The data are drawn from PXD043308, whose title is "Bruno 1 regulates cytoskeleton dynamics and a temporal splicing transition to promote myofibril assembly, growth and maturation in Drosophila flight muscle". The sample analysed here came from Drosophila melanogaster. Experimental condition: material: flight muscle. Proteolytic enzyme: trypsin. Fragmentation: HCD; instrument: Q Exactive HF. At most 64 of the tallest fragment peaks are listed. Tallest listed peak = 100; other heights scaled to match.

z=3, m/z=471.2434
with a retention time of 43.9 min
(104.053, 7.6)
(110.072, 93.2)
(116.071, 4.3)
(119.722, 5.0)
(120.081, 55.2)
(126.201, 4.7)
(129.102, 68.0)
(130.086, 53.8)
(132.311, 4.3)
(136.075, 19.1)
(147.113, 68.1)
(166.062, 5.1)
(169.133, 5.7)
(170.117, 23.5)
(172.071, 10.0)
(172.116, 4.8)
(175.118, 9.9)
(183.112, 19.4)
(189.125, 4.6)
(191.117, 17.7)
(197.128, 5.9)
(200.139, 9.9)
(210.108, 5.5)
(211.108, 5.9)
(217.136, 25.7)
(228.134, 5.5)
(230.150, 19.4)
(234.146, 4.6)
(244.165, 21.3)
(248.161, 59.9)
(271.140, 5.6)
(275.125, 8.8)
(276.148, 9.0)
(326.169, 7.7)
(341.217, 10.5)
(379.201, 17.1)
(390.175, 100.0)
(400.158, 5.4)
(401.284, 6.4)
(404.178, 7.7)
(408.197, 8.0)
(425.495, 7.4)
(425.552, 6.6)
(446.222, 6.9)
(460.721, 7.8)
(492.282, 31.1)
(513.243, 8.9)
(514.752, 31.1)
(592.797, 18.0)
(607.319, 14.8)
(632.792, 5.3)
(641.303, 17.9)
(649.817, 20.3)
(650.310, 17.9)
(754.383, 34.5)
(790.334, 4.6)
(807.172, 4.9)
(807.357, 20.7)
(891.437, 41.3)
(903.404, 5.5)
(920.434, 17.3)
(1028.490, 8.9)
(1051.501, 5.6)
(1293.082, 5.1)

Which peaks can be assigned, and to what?
104.053 imm(M); 110.072 imm(H); 116.071 y2-NH3^2; 120.081 imm(F); 129.102 y1-H2O; 130.086 y1-NH3; 147.113 y1; 172.071 internal NG; 200.139 a2; 211.108 b2-NH3; 228.134 b2; 230.150 y2-H2O; 248.161 y2; 271.140 internal NGV; 275.125 internal HH; 379.201 y3; 400.158 internal HFD; 408.197 internal NGVH; 446.222 y7^2; 460.721 b8^2; 492.282 y4; 513.243 internal HFDL; 514.752 y8^2; 592.797 y10^2; 649.817 y11^2; 754.383 y6; 891.437 y7; 903.404 b8-NH3; 920.434 b8; 1028.490 y8

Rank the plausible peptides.
  INGVHHFDLMTK - secure

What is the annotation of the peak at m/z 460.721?
m/z 460.721 corresponds to b8^2, i.e. the first 8 residues (INGVHHFD), charge 2+.

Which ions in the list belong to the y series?
y1, y2, y3, y4, y6, y7, y8, y10 and y11.

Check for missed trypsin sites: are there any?
None.

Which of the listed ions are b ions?
b2 and b8.